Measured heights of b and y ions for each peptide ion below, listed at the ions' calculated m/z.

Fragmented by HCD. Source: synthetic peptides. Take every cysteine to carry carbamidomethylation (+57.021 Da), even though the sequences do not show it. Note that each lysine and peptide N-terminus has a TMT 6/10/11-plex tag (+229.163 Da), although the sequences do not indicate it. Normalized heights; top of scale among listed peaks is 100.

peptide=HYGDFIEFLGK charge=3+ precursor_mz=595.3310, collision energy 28
(273.694) 4 y3++
(347.228) 1 y4++
(351.674) 9 b4++
(367.229) 2 b1
(376.276) 8 y1
(425.208) 36 b5++
(433.297) 100 y2
(481.750) 17 b6++
(530.292) 1 b2
(546.272) 83 b7++
(546.381) 32 y3
(619.806) 22 b8++
(693.450) 18 y4
(702.341) 8 b4
(822.492) 11 y5
(849.409) 15 b5
(962.493) 6 b6
(1091.536) 10 b7
(1238.604) 3 b8

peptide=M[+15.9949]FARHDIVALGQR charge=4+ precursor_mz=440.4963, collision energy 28
(175.119) 5 y1
(237.145) 4 y4++
(272.664) 1 y5++
(303.178) 2 y2
(322.198) 1 y6++
(335.171) 33 b6+++
(360.199) 44 y3
(372.866) 7 b7+++
(405.888) 3 b8+++
(429.567) 2 b9+++
(444.739) 3 b5++
(473.283) 33 y4
(502.253) 100 b6++
(544.320) 53 y5
(558.795) 67 b7++
(608.329) 23 b8++
(643.389) 9 y6
(643.847) 23 b9++

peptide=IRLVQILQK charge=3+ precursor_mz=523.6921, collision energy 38
(250.181) 15 b2++
(252.671) 4 y2++
(306.723) 4 b3++
(309.213) 5 y3++
(343.254) 4 b1
(356.258) 10 b4++
(376.276) 56 y1
(420.287) 66 b5++
(476.829) 42 b6++
(499.355) 3 b2
(504.334) 100 y2
(533.371) 38 b7++
(597.400) 22 b8++
(612.439) 2 b3
(613.911) 4 y8++
(617.418) 74 y3
(711.508) 8 b4
(730.502) 22 y4
(839.566) 17 b5
(858.561) 7 y5
(952.651) 11 b6
(957.629) 3 y6
(1065.735) 8 b7
(1193.793) 5 b8

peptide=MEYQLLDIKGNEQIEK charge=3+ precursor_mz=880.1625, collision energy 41
(361.211) 51 b1
(376.276) 76 y1
(490.253) 100 b2
(505.318) 47 y2
(618.402) 24 y3
(653.317) 52 b3
(702.417) 13 y8++
(746.461) 18 y4
(758.959) 35 y9++
(781.375) 100 b4
(796.960) 9 b9++
(816.472) 6 y10++
(825.470) 3 b10++
(873.014) 5 y11++
(875.504) 9 y5
(882.492) 8 b11++
(894.459) 49 b5
(929.556) 8 y12++
(947.013) 9 b12++
(989.547) 9 y6
(1007.543) 19 b6
(1011.043) 10 b13++
(1046.568) 32 y7
(1075.117) 3 y14++
(1122.570) 75 b7
(1235.654) 11 b8
(1403.826) 6 y8
(1516.910) 4 y9